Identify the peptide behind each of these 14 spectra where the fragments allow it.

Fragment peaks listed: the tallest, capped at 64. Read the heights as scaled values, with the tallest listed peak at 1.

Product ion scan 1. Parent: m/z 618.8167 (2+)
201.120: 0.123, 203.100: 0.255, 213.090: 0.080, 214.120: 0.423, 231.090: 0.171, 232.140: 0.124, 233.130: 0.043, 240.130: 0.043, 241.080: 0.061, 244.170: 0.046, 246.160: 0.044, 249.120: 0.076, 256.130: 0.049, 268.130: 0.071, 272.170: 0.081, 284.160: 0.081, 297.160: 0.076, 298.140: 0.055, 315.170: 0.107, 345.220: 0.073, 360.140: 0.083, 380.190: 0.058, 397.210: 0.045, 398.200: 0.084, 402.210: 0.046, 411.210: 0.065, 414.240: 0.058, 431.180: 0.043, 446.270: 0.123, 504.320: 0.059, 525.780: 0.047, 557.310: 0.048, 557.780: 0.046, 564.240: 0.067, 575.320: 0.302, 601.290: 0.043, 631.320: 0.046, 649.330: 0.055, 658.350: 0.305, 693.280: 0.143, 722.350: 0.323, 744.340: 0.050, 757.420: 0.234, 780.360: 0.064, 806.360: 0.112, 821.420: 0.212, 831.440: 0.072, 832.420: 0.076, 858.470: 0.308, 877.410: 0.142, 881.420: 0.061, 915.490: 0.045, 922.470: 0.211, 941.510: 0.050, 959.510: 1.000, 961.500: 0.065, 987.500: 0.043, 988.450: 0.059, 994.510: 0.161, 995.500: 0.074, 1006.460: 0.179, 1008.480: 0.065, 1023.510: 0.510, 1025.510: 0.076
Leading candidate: NVTTVM[Oxidation]ETIGR
How sure: firm
Runners-up: none
Mods: oxidation on M6; Formula: C50H89N15O19S; Protein: Complex I assembly factor ACAD9, mitochondrial (Acad9, B1WC61); Neutral mass: 1235.619 Da; Peptide ends: one end was not made by the enzyme; Residues whose order the peaks leave open: N1-V2, G10-R11
Interpreted peaks: y2 at 232.14, y3 at 345.22, y4 at 446.27, y5 at 575.32, y6 at 722.35, y7 at 821.42, y7 2+ at 411.21, y8 at 922.47, y9 at 1023.51, b2 at 214.12, b3 at 315.17, y5-H2O at 557.31, y6-CH4SO at 658.35, y7-CH4SO at 757.42, y7-H2O 2+ at 402.21, y8-CH4SO at 858.47, y9-CH4SO at 959.51, b3-H2O at 297.16, b3-NH3 at 298.14, b4-H2O at 398.20, b9-H2O at 987.50, b9-NH3 at 988.45

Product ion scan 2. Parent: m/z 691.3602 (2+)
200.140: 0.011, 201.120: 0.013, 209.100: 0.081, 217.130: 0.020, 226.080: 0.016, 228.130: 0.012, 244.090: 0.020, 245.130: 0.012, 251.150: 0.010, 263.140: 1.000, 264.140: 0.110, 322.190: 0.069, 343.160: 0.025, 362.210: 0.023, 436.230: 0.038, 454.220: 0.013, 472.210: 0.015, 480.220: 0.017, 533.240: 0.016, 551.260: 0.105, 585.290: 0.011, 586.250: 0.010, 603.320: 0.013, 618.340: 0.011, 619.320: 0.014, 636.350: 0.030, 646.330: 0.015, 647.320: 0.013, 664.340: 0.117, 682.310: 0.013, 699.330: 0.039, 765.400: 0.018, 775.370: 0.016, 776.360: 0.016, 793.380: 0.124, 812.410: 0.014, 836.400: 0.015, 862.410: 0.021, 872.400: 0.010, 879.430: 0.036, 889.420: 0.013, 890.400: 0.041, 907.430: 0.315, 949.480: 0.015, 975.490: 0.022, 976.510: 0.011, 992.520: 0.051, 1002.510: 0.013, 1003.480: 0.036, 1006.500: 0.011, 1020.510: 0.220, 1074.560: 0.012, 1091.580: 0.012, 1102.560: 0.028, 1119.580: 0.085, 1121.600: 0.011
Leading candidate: AHLNDLENIVPF
How sure: firm
Runners-up: none
Mods: none; Formula: C63H96N16O19; Protein: Microsomal glutathione S-transferase 1 (Mgst1, P08011); Neutral mass: 1380.706 Da; Peptide ends: one end was not made by the enzyme; Residues whose order the peaks leave open: A1-H2, P11-F12
Interpreted peaks: y2 at 263.14, y3 at 362.21, b2 at 209.10, b3 at 322.19, b4 at 436.23, b5 at 551.26, b6 at 664.34, b7 at 793.38, b8 at 907.43, b8 2+ at 454.22, b9 at 1020.51, b10 at 1119.58, y2-H2O at 245.13, b5-H2O at 533.24, b6-H2O at 646.33, b6-NH3 at 647.32, b7-H2O at 775.37, b7-NH3 at 776.36, b8-H2O at 889.42, b8-NH3 at 890.40, b9-H2O at 1002.51, b9-NH3 at 1003.48, b10-NH3 at 1102.56, a6 at 636.35, a8 at 879.43, a9 at 992.52, a10 at 1091.58, internal HL at 251.15, internal LND at 343.16, internal HLND at 480.22

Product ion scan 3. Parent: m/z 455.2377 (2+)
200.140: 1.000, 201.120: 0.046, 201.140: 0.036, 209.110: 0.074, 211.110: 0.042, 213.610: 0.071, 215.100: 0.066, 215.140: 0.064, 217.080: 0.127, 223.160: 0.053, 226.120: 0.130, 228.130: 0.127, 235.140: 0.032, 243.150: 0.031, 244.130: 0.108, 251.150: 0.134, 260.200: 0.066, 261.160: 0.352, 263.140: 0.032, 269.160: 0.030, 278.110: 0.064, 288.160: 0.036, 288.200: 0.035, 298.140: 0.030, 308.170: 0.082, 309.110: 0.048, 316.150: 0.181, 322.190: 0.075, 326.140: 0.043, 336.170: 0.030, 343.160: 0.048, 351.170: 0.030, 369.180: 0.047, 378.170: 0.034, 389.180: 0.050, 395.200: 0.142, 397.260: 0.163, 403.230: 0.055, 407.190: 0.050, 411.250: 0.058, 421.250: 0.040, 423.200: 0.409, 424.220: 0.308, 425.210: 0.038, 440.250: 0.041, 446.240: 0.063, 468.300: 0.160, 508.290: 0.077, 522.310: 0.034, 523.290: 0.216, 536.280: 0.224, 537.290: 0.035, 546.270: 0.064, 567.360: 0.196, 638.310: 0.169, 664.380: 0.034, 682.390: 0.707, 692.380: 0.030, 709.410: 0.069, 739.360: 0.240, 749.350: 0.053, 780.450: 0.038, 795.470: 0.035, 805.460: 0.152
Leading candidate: GLTDVYNK
How sure: firm
Runners-up: none
Mods: none; Formula: C40H64N10O14; Protein: Acetyl-CoA acetyltransferase, mitochondrial (Acat1, P17764); Neutral mass: 908.461 Da; Peptide ends: one end was not made by the enzyme; Residues whose order the peaks leave open: G1-L2, N7-K8
Interpreted peaks: y2 at 261.16, y3 at 424.22, y4 at 523.29, y5 at 638.31, y6 at 739.36, y2-NH3 at 244.13, y3-NH3 at 407.19, b4-H2O at 369.18, precursor-H2O 2+ at 446.24, internal TDV-H2O at 298.14, internal TDV at 316.15, internal DVY at 378.17

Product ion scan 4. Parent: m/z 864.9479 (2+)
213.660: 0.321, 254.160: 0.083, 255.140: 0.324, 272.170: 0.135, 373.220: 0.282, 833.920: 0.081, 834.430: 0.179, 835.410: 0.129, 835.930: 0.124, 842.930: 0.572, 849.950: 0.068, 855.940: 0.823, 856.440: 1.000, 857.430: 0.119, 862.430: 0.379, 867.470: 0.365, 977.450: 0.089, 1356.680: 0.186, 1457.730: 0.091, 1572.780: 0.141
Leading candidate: RPASLVQDTTSAETPR
How sure: good
Runners-up: none
Mods: none; Formula: C71H121N23O27; Protein: Heme oxygenase 1 (Hmox1, P06762); Neutral mass: 1727.881 Da; Peptide ends: one end was not made by the enzyme; Residues whose order the peaks leave open: A3-Q7, T9-E13, P15-R16
Interpreted peaks: y2 at 272.17, y3 at 373.22, y8 at 862.43, y9 at 977.45, y15 at 1572.78, b2 at 254.16, b8 at 867.47, b13 at 1356.68, b14 at 1457.73, precursor-H2O 2+ at 855.94, precursor-NH3 2+ at 856.44

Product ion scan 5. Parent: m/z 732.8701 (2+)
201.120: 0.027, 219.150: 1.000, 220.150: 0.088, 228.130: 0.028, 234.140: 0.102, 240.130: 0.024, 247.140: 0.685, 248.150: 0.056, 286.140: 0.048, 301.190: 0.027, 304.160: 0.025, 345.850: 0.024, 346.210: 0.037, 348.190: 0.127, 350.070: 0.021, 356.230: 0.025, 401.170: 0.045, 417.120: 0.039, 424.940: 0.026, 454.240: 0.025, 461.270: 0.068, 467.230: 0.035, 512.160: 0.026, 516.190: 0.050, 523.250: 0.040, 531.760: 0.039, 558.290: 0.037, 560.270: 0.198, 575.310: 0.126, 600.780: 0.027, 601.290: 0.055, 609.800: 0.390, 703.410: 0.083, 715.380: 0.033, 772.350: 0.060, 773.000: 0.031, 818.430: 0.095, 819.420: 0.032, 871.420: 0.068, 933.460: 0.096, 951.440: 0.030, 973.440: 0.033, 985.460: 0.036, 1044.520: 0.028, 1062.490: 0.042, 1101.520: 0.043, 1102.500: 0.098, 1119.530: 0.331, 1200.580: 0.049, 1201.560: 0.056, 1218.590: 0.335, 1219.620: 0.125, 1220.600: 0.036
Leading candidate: FVVGEDDKNLNSK
How sure: firm
Runners-up: none
Mods: none; Formula: C63H101N17O23; Protein: Bile acid-CoA:amino acid N-acyltransferase (Baat, Q63276); Neutral mass: 1463.726 Da; Peptide ends: one end was not made by the enzyme; Residues whose order the peaks leave open: F1-V2, N11-K13
Interpreted peaks: y3 at 348.19, y4 at 461.27, y5 at 575.31, y6 at 703.41, y7 at 818.43, y8 at 933.46, y8 2+ at 467.23, y9 at 1062.49, y9 2+ at 531.76, y10 at 1119.53, y10 2+ at 560.27, y11 at 1218.59, y11 2+ at 609.80, b2 at 247.14, b3 at 346.21, y5-NH3 at 558.29, y9-NH3 2+ at 523.25, y10-H2O at 1101.52, y10-NH3 at 1102.50, y11-H2O at 1200.58, y11-NH3 at 1201.56, y11-NH3 2+ at 601.29, a2 at 219.15, internal VGE at 286.14, internal KNL at 356.23

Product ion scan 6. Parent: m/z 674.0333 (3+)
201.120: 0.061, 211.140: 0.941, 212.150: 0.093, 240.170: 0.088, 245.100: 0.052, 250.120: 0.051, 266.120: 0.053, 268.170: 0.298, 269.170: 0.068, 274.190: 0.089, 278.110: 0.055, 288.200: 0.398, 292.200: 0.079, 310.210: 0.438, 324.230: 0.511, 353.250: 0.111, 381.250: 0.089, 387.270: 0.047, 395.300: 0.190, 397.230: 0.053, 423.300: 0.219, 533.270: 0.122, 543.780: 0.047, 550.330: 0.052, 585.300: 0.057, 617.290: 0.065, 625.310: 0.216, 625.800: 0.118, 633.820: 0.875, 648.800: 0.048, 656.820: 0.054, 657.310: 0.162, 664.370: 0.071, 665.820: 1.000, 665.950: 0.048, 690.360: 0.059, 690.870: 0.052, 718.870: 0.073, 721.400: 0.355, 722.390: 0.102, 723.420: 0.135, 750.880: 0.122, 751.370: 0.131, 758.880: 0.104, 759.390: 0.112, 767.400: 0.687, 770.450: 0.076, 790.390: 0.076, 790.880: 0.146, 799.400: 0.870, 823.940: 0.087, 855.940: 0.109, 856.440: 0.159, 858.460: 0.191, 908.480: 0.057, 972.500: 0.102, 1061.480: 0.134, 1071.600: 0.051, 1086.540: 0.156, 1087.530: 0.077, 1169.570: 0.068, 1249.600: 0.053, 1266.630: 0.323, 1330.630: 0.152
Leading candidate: VPILPGLPM[Oxidation]NNHGNYIVR
How sure: good
Runners-up: none
Mods: oxidation on M9; Formula: C91H146N26O24S; Protein: Electron transfer flavoprotein-ubiquinone oxidoreductase, mitochondrial (Etfdh, Q6UPE1); Neutral mass: 2019.078 Da; Peptide ends: one end was not made by the enzyme; Residues whose order the peaks leave open: V1-I3, G6-L7, V17-R18
Interpreted peaks: y2 at 274.19, y3 at 387.27, y4 at 550.33, y5 at 664.37, y6 at 721.40, y7 at 858.46, y8 at 972.50, y9 at 1086.54, y9 2+ at 543.78, y10 2+ at 617.29, y11 at 1330.63, y11 2+ at 665.82, y13 2+ at 750.88, y14 2+ at 799.40, y15 2+ at 855.94, b3 at 310.21, b4 at 423.30, y11-CH4SO at 1266.63, y11-CH4SO 2+ at 633.82, y11-NH3 2+ at 657.31, y13-CH4SO 2+ at 718.87, y14-CH4SO 2+ at 767.40, y14-NH3 2+ at 790.88, y15-CH4SO 2+ at 823.94, b3-H2O at 292.20, a4 at 395.30, internal PIL at 324.23, internal ILPG at 381.25, y15 2+ iso1 at 856.44

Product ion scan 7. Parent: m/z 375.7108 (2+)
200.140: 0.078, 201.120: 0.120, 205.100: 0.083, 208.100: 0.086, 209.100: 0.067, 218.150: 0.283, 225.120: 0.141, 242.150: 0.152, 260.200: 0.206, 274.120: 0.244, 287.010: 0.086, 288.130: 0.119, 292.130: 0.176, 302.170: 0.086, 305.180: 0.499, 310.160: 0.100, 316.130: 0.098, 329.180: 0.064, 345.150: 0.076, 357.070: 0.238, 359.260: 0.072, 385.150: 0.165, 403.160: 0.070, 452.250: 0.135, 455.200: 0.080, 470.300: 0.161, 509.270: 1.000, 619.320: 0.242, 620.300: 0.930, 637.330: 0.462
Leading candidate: IQGFSAK
How sure: firm
Runners-up: none
Mods: none; Formula: C34H55N9O10; Neutral mass: 749.407 Da; Peptide ends: one end was not made by the enzyme; Residues whose order the peaks leave open: A6-K7
Interpreted peaks: y2 at 218.15, y3 at 305.18, y4 at 452.25, y5 at 509.27, y6 at 637.33, b2 at 242.15, y2-H2O at 200.14, y6-H2O at 619.32, y6-NH3 at 620.30, y6-H2O 2+ at 310.16, b2-NH3 at 225.12, internal GFS-H2O at 274.12, internal GFS at 292.13

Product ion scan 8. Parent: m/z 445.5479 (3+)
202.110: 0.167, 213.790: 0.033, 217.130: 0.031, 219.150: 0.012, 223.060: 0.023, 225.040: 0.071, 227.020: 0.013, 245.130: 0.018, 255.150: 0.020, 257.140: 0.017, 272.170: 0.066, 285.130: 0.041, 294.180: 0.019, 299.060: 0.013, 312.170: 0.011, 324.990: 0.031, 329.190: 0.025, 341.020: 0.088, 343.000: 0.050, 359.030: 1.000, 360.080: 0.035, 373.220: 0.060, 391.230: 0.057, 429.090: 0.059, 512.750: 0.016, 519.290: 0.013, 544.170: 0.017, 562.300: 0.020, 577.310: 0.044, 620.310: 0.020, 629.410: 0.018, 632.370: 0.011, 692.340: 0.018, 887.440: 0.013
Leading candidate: VFHM[Oxidation]NQGNPFK
How sure: tentative
Runners-up: none
Neutral mass: 1333.622 Da
Interpreted peaks: y2 at 294.18, y3 at 391.23, y5 at 562.30, y8-CH4SO at 887.44, a2 at 219.15

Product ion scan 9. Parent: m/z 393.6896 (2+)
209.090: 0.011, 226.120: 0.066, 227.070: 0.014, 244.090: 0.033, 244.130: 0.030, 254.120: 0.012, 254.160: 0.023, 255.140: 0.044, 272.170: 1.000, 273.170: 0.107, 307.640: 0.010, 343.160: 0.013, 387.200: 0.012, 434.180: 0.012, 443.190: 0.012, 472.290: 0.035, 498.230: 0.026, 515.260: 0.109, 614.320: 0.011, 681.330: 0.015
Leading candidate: DGVQDPR
How sure: firm
Runners-up: none
Mods: none; Formula: C31H51N11O13; Neutral mass: 785.365 Da; Peptide ends: one end was not made by the enzyme; Residues whose order the peaks leave open: D1-G2, P6-R7
Interpreted peaks: y2 at 272.17, y3 at 387.20, y4 at 515.26, y5 at 614.32, y2-H2O at 254.16, y4-NH3 at 498.23, a3 at 244.13, internal VQD at 343.16

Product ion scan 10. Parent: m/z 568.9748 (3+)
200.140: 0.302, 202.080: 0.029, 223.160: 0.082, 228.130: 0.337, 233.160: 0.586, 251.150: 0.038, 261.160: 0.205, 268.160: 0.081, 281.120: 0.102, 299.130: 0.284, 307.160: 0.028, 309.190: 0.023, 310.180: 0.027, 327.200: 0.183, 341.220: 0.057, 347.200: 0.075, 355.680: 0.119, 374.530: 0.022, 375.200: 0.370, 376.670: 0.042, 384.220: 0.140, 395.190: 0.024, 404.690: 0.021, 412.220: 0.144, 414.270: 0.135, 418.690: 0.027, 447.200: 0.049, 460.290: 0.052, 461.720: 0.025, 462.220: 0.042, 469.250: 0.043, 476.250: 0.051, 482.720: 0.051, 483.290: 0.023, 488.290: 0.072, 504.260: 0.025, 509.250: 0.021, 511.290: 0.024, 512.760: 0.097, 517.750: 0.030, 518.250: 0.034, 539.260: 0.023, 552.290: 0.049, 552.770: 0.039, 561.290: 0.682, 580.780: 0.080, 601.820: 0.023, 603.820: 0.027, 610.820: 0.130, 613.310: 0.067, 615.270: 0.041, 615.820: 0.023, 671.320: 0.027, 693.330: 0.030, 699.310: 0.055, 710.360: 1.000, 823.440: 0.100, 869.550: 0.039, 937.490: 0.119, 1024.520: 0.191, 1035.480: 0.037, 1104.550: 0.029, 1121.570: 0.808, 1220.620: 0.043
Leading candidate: HIEDGFHGALTLPGLK
How sure: tentative
Runners-up: none
Neutral mass: 1703.903 Da
Interpreted peaks: y4 at 414.27, y9 at 869.55, b2 at 251.15, b6 at 699.31, b7 2+ at 418.69, b8 2+ at 447.20, b9 2+ at 482.72, b10 2+ at 539.26, b11-H2O 2+ at 580.78, a6 at 671.32

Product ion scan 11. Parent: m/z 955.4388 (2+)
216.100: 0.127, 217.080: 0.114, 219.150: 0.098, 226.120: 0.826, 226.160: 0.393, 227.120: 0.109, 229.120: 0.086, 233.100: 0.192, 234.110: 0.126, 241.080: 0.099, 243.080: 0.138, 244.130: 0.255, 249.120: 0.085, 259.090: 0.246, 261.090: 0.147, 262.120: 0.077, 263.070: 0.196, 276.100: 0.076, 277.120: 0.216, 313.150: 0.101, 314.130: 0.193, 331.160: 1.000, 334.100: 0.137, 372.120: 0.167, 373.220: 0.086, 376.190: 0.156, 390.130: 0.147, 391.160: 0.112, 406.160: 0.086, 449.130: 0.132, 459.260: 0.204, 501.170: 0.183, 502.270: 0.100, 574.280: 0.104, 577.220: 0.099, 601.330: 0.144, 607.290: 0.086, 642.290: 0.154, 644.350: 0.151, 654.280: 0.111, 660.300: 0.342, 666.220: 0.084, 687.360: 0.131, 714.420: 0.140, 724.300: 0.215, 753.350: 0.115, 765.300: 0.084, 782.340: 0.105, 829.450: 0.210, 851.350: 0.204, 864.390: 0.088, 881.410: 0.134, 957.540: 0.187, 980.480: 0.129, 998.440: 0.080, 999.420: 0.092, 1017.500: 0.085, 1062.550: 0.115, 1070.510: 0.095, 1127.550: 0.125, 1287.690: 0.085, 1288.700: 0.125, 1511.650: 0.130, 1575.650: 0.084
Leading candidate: EMEEFVQSSGEHGVVVF
How sure: fair
Runners-up: none
Neutral mass: 1908.863 Da
Interpreted peaks: y10 at 1017.50, b2 at 261.09, b3 at 390.13, b6 at 765.30, b13 2+ at 724.30, y11-H2O at 1127.55, b2-H2O at 243.08, b3-H2O at 372.12, b4-H2O at 501.17, b16-NH3 2+ at 864.39, a2 at 233.10

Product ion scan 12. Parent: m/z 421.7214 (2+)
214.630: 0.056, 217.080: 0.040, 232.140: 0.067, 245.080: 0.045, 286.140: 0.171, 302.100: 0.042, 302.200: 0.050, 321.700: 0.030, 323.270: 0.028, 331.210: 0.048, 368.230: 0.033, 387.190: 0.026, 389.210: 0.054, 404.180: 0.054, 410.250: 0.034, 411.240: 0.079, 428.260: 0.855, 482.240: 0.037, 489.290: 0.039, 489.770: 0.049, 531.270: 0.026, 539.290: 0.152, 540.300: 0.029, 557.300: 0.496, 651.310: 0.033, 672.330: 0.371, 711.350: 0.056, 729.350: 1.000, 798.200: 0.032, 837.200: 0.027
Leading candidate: IGDEPVGR
How sure: firm
Runners-up: none
Mods: none; Formula: C35H59N11O13; Protein: Peptidyl-prolyl cis-trans isomerase B (Ppib, P24368); Neutral mass: 841.428 Da; Peptide ends: one end was not made by the enzyme; Residues whose order the peaks leave open: G7-R8
Interpreted peaks: y2 at 232.14, y3 at 331.21, y4 at 428.26, y5 at 557.30, y6 at 672.33, y7 at 729.35, b3 at 286.14, y4-H2O at 410.25, y4-NH3 at 411.24, y5-H2O at 539.29, y7-H2O at 711.35, internal GDE at 302.10

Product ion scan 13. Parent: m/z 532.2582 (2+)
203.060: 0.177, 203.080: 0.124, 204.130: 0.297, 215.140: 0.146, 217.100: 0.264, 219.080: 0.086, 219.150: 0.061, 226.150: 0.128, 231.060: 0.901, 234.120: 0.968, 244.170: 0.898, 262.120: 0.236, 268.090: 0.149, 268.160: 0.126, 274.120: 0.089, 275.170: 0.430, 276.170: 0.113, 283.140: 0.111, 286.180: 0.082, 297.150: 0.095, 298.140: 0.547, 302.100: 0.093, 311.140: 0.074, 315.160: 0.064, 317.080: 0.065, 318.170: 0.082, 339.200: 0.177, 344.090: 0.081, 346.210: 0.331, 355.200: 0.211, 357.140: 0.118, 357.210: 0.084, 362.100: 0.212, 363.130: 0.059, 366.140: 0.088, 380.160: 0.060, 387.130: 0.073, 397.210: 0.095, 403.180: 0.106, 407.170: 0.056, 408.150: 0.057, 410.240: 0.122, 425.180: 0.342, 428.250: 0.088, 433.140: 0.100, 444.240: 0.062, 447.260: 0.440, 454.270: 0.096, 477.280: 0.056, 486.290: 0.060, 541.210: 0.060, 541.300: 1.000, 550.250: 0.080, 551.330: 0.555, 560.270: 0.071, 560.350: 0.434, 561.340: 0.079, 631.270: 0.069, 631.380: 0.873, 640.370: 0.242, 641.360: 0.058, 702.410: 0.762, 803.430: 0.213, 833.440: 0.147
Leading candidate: N[Deamidated]DMAALTAAGK
How sure: firm
Runners-up: none
Mods: deamidation on N1; Formula: C43H74N12O17S; Neutral mass: 1062.502 Da; Residues whose order the peaks leave open: N1-D2, A9-K11
Interpreted peaks: y3 at 275.17, y4 at 346.21, y5 at 447.26, y6 at 560.35, y7 at 631.38, y8 at 702.41, y9 at 833.44, b2 at 231.06, b3 at 362.10, b4 at 433.14, b3-H2O at 344.09, internal MAA at 274.12, internal AALT at 357.21

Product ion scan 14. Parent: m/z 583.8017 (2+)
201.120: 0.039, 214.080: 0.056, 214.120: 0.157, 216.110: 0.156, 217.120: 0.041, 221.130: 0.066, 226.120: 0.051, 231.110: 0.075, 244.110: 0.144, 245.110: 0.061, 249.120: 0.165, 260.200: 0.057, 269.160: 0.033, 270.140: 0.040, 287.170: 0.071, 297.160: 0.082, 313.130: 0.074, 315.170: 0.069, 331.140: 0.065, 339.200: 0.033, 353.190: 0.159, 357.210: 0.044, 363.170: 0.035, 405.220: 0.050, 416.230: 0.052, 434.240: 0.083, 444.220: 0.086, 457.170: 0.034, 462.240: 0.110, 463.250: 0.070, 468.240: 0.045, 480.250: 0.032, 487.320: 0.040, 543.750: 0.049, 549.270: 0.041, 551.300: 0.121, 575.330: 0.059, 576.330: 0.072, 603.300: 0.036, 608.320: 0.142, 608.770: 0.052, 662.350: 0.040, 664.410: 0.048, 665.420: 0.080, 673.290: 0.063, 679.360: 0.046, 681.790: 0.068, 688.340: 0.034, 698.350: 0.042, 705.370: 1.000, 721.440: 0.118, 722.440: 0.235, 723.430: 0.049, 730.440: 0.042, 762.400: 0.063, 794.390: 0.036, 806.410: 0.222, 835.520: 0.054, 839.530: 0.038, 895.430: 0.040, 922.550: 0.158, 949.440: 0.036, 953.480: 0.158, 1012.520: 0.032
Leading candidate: GGVFTPGAAFSR
How sure: firm
Runners-up: none
Mods: none; Formula: C53H79N15O15; Protein: Saccharopine dehydrogenase-like oxidoreductase (Sccpdh, Q6AY30); Neutral mass: 1165.589 Da; Peptide ends: one end was not made by the enzyme; Residues whose order the peaks leave open: G1-V3, A9-R12
Interpreted peaks: y4 at 480.25, y5 at 551.30, y6 at 608.32, y7 at 705.37, y7 2+ at 353.19, y8 at 806.41, y9 at 953.48, b3 at 214.12, b5 at 462.24, y7-NH3 at 688.34, y9-H2O 2+ at 468.24, b5-H2O at 444.22, a5 at 434.24, internal PGA at 226.12, internal PGAA at 297.16

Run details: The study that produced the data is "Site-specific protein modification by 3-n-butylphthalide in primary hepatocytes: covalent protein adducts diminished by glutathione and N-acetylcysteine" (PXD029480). Organism(s): Rattus norvegicus. Primary rat hepatocyte proteins digested and analysed by LC-MS/MS on a Q Exactive HF-X to identify 3-OH-NBP-modified Cys, Lys and Ser sites. Cleavage enzyme: trypsin. Spectrometer: Q Exactive HF-X.